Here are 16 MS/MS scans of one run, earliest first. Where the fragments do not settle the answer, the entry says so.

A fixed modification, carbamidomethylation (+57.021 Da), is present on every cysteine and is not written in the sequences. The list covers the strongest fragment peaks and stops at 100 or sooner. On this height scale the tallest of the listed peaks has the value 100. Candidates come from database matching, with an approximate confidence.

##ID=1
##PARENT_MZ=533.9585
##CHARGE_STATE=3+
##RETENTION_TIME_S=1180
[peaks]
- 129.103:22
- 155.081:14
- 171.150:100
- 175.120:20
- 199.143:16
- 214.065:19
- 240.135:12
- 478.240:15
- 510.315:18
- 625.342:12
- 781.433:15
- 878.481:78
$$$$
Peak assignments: 155.08 [PG internal], 171.15 [a2], 175.12 [y1], 199.14 [b2], 510.32 [y4], 625.34 [y5], 781.43 [y7], 878.48 [y8]
Sequences that fit: {"VVEKEHPGVDVHVR": "fairly high, 90%"}

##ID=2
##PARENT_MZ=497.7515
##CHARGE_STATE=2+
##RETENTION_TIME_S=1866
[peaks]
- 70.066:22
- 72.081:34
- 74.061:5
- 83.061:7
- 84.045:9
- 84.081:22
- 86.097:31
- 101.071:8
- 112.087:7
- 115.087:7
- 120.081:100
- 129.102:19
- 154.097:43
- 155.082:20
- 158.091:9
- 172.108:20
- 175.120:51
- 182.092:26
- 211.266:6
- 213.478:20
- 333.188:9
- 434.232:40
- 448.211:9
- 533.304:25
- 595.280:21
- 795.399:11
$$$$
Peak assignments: 72.08 [immonium V], 74.06 [immonium T], 84.05 [immonium Q-NH3], 101.07 [a1], 112.09 [immonium R-NH3], 120.08 [immonium F], 158.09 [y1-NH3], 172.11 [a2], 175.12 [y1], 182.09 [b2-H2O], 333.19 [y3], 434.23 [y4], 533.30 [y5], 795.40 [y7]
Sequences that fit: {"QADFVTASR": "high, 99%"}

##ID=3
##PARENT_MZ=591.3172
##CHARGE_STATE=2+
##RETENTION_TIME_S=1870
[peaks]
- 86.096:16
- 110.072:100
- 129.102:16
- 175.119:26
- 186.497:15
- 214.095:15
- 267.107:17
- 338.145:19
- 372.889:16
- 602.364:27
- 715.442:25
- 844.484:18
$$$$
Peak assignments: 86.10 [immonium L/I], 110.07 [immonium H], 175.12 [y1], 267.11 [HE internal], 338.15 [b3], 602.36 [y6], 715.44 [y7], 844.48 [y8]
Sequences that fit: {"EAHEISGALVR": "fairly high, 90%"}

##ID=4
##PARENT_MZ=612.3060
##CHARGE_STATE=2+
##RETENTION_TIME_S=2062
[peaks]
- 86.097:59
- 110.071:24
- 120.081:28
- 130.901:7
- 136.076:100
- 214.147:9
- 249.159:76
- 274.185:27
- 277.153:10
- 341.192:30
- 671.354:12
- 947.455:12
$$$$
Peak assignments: 86.10 [immonium L/I], 110.07 [immonium H], 120.08 [immonium F], 136.08 [immonium Y], 249.16 [a2], 277.15 [b2], 341.19 [y3], 671.35 [y7], 947.46 [y9]
Sequences that fit: {"YIFETASAHGK": "fairly high, 90%"}

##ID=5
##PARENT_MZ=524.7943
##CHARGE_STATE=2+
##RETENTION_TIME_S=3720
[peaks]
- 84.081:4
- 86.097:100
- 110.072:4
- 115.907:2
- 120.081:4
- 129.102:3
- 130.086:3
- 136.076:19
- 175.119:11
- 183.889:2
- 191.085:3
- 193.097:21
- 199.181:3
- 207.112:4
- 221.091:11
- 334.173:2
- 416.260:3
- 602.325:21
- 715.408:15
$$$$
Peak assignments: 86.10 [immonium L/I], 136.08 [immonium Y], 175.12 [y1], 193.10 [a2], 221.09 [b2], 334.17 [b3], 416.26 [y3], 602.33 [y5], 715.41 [y6]
Sequences that fit: {"GYIIGELQR": "high, 99%"}

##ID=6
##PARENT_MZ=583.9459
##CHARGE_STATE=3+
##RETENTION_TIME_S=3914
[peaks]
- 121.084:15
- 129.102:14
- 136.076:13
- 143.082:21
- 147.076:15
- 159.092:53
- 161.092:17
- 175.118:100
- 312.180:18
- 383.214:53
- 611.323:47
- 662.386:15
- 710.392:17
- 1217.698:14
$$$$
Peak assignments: 159.09 [immonium W], 161.09 [a2], 175.12 [y1], 312.18 [y2], 383.21 [y3], 611.32 [y5], 710.39 [y6]
Sequences that fit: {"STFSSGEGTWVLDAHR": "fairly high, 90%"}

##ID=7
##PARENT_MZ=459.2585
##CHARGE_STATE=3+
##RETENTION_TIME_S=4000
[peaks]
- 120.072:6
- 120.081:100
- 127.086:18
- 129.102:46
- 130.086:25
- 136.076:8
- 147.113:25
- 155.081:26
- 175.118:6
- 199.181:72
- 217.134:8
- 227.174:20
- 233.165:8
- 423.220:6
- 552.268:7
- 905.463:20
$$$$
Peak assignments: 120.08 [immonium F], 127.09 [PG-CO internal], 129.10 [y1-H2O], 130.09 [y1-NH3], 147.11 [y1], 155.08 [PG internal], 199.18 [a2], 227.17 [b2], 423.22 [y3], 552.27 [y4], 905.46 [y8]
Sequences that fit: {"LLFPGPAKEFEK": "fairly high, 90%"}

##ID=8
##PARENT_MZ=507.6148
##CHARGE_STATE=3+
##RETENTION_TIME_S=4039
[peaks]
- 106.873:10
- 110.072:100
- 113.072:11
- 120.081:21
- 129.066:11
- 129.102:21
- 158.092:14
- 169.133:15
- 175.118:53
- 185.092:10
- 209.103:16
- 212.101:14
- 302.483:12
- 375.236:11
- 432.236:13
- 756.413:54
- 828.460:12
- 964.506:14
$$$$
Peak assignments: 110.07 [immonium H], 129.07 [b2], 158.09 [y1-NH3], 175.12 [y1], 209.10 [HA internal], 212.10 [b3-H2O], 432.24 [y3], 756.41 [y6], 964.51 [y8]
Sequences that fit: {"AGTTIIHAPNIAWR": "fairly high, 90%"}

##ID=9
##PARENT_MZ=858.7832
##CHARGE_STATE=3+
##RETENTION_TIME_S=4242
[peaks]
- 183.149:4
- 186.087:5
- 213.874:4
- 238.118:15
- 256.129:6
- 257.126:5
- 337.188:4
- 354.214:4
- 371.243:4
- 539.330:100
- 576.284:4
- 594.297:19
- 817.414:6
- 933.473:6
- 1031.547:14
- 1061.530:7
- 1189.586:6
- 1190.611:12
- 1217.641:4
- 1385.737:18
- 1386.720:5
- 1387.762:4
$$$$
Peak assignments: 186.09 [QG internal], 238.12 [GTP-H2O internal], 256.13 [GTP internal], 354.21 [y3-NH3], 371.24 [y3], 539.33 [y5], 576.28 [b6-H2O], 594.30 [b6], 817.41 [y7], 933.47 [b9], 1031.55 [y9], 1061.53 [b11], 1189.59 [b12], 1217.64 [y11], 1385.74 [y13]
Sequences that fit: {"LQGHGTPLEAGQPASVTLYDPAPVR": "fairly high, 90%"}

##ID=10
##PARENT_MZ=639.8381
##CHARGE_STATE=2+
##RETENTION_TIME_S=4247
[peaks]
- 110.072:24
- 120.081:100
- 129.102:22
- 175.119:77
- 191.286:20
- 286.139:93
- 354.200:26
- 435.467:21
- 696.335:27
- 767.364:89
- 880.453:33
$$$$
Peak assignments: 175.12 [y1], 286.14 [b3], 696.34 [y6], 767.36 [y7], 880.45 [y8]
Sequences that fit: {"LGDLLAGTYAER": "fairly high, 90%"}

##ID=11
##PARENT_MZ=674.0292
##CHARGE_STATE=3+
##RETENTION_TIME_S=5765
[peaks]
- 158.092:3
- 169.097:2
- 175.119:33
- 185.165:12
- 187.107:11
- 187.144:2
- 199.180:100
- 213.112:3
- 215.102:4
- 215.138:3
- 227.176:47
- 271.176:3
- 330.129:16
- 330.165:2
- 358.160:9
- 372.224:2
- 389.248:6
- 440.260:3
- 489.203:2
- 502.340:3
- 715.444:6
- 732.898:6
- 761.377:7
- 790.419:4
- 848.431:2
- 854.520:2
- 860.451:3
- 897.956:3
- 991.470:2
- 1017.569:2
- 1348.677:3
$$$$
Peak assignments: 158.09 [y1-NH3], 169.10 [VS-H2O internal], 175.12 [y1], 187.11 [VS internal], 187.14 [IT-CO internal], 199.18 [a2], 215.10 [VD internal], 215.14 [IT internal], 227.18 [b2], 271.18 [y2-NH3], 330.13 [VDD internal], 372.22 [y3-NH3], 389.25 [y3], 502.34 [y4], 715.44 [y6], 732.90 [y12++], 790.42 [y13++], 854.52 [y7-NH3], 1017.57 [y8-NH3], 1348.68 [y11-NH3]
Sequences that fit: {"LLVDDVSDEYRNVITLR": "fairly high, 90%"}

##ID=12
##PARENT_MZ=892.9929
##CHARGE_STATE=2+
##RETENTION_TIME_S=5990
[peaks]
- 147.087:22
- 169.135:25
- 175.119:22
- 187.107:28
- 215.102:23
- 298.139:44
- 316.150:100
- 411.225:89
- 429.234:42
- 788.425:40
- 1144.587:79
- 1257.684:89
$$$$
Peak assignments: 187.11 [a2], 215.10 [b2], 298.14 [b3-H2O], 316.15 [b3], 411.23 [b4-H2O], 429.23 [b4], 788.43 [y6], 1144.59 [y10], 1257.68 [y11]
Sequences that fit: {"DVTLVLGALDERLNEK": "fairly high, 90%"}

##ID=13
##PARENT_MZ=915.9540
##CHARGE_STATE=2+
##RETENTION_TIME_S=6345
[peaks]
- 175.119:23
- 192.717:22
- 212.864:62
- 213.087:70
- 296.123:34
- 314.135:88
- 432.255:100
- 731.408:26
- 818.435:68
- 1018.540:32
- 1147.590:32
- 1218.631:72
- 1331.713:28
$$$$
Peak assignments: 175.12 [y1], 213.09 [DP internal], 296.12 [PDT-H2O internal], 314.14 [PDT internal], 432.26 [y4], 731.41 [y7], 818.44 [y8], 1018.54 [y10], 1147.59 [y11], 1218.63 [y12], 1331.71 [y13]
Sequences that fit: {"ADPDTLAETVSAIDASVR": "fairly high, 90%"}

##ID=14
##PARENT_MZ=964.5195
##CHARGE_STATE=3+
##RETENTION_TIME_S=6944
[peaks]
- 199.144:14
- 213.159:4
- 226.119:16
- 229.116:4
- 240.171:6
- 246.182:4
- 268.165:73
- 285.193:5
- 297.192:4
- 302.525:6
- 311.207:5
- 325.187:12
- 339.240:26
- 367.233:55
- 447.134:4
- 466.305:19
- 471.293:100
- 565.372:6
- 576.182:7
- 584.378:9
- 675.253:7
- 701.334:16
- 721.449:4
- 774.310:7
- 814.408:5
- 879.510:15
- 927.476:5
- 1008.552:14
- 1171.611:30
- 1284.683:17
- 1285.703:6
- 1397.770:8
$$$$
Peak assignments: 226.12 [APG internal], 246.18 [y2], 268.17 [PGL internal], 325.19 [PGAV internal], 367.23 [PGLV internal], 447.13 [SDED internal], 466.31 [PGLVV internal], 471.29 [y5], 565.37 [PGLVVV internal], 584.38 [y6], 721.45 [b8], 879.51 [y9], 1008.55 [y10], 1171.61 [y11], 1284.68 [y12], 1397.77 [y13]
Sequences that fit: {"LAAPGLVVVESDEDVLLYETGHIPGAVK": "fairly high, 90%"}

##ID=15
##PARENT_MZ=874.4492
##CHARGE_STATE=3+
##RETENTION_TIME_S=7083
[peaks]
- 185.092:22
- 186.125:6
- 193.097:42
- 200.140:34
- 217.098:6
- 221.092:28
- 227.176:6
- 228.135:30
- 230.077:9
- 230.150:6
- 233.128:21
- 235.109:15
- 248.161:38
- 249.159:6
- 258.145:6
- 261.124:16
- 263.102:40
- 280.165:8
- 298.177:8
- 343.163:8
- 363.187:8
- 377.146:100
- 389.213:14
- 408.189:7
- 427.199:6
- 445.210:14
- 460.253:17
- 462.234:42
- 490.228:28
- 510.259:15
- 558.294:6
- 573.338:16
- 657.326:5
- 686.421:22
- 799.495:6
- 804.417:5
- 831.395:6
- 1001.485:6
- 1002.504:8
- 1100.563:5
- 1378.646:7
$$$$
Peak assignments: 185.09 [PS internal], 186.13 [GK internal], 200.14 [NI-CO internal], 227.18 [II internal], 228.14 [NI internal], 230.08 [DN internal], 230.15 [y2-H2O], 235.11 [a2], 248.16 [y2], 258.15 [GLS internal], 263.10 [b2], 280.17 [IPS-H2O internal], 298.18 [IPS internal], 343.16 [DNI internal], 363.19 [y3], 377.15 [b3], 462.23 [a4], 490.23 [b4], 510.26 [y4], 657.33 [y5], 831.40 [y7], 1001.49 [y9], 1100.56 [y10], 1378.65 [y12]
Sequences that fit: {"FDNIIPSITGGKYDVGLSSFFDTK": "fairly high, 90%"}

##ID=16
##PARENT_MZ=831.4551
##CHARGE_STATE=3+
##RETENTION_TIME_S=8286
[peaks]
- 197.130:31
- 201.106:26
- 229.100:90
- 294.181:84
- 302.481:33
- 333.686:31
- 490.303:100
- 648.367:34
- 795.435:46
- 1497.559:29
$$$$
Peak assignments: 197.13 [y3++], 201.11 [PM-CO internal], 229.10 [PM internal], 294.18 [y2], 490.30 [y4], 648.37 [y6], 795.44 [y7]
Sequences that fit: {"GALESTGLIVPMVTTNLFSAPVFK": "low, 60%"}

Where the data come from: Sample from Microbacterium sp. LEw-1055. The protease here was trypsin. Tandem mass spectra were obtained on Q Exactive HF.